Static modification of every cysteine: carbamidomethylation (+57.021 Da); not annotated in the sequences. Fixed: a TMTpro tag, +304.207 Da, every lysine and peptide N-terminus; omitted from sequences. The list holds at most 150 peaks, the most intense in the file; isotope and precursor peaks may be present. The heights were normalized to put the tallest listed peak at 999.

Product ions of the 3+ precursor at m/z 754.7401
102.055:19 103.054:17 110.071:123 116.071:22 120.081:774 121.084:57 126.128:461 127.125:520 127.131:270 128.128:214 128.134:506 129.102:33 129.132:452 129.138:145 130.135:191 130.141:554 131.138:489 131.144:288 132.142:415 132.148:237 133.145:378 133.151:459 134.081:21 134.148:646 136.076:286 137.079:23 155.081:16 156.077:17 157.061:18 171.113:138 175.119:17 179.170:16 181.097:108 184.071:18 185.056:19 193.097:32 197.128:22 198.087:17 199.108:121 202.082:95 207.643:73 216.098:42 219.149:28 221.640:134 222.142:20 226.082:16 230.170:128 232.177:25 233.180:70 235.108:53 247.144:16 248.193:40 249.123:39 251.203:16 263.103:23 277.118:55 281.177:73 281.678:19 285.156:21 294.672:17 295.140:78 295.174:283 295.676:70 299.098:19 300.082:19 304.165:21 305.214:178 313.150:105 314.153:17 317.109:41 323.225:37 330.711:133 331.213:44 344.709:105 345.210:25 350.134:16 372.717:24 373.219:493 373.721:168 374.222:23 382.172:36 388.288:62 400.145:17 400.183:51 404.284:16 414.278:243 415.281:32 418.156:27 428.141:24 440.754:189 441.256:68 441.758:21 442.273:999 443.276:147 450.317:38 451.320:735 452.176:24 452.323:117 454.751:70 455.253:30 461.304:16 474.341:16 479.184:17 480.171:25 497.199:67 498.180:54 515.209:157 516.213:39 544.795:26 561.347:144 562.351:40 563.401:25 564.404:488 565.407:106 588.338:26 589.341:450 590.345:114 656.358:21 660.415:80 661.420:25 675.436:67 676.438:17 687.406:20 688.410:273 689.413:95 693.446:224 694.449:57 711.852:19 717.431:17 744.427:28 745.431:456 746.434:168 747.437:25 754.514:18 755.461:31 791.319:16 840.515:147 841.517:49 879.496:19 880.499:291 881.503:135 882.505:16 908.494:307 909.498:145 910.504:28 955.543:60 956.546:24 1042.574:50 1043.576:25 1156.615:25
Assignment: HFVGYPTNSDFELK
Chance of being right: 0.99
Modified residues: only the fixed ones | Chemical formula: C93[13C]14H158N20[15N]4O29 | Calculated mass: 2261.1978 Da | Backbone bonds with an ion: 12 of 13 | Source protein: Prostaglandin reductase 1 (PTGR1, Q14914) | Residues: 12-25 | Protein's organism: Homo sapiens | Residues the ladder does not order: P6-T7
Fragment ions:
102.06: imm(E)
110.07: imm(H)
120.08: imm(F)
121.08: imm(F)+i
126.13: reporter
127.13: reporter
127.13: reporter
128.13: reporter
128.13: reporter
129.13: reporter
129.14: reporter
130.14: reporter
130.14: reporter
131.14: reporter
131.14: reporter
132.14: reporter
132.15: reporter
133.15: reporter
133.15: reporter
134.15: reporter
136.08: imm(Y)
137.08: imm(Y)+i
171.11: internal PT-CO
181.10: internal PT-H2O
184.07: internal NS-H2O
198.09: internal TN-H2O
199.11: internal PT
202.08: internal NS
216.10: internal TN
219.15: internal FV-CO
221.64: b1^2
222.14: b1^2+i
235.11: internal DF-CO
247.14: internal FV
249.12: internal FE-CO
263.10: internal DF
277.12: internal FE
295.14: internal PTN-H2O
295.17: b2^2
295.68: b2^2+i
299.10: internal NSD-H2O
304.17: internal FVG
305.21: whole tag
313.15: internal PTN
314.15: internal PTN+i
317.11: internal NSD
344.71: b3^2
345.21: b3^2+i
350.13: internal SDF
373.22: b4^2
373.72: b4^2+i
374.22: b4^2+2i
400.18: internal PTNS
414.28: a1
415.28: a1+i
418.16: internal TNSD
442.27: b1
443.28: b1+i
451.32: y1
452.32: y1+i
454.75: b5^2
455.25: b5^2+i
515.21: internal PTNSD
516.21: internal PTNSD+i
544.80: b7-H2O^2
561.35: a2
562.35: a2+i
564.40: y2
565.41: y2+i
589.34: b2
590.35: b2+i
660.42: a3
661.42: a3+i
675.44: y3-H2O
676.44: y3-H2O+i
688.41: b3
689.41: b3+i
693.45: y3
694.45: y3+i
711.85: b10^2
745.43: b4
746.43: b4+i
747.44: b4+2i
840.52: y4
841.52: y4+i
880.50: a5
881.50: a5+i
882.51: a5+2i
908.49: b5
909.50: b5+i
910.50: b5+2i
955.54: y5
956.55: y5+i
1042.57: y6
1043.58: y6+i
1156.62: y7

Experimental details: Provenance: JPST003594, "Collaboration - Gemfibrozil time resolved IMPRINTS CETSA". The sample was obtained from Homo sapiens. The sample: strain: PC3; fraction: 12. For digestion, trypsin was used. Run on Q Exactive, fragmented with HCD.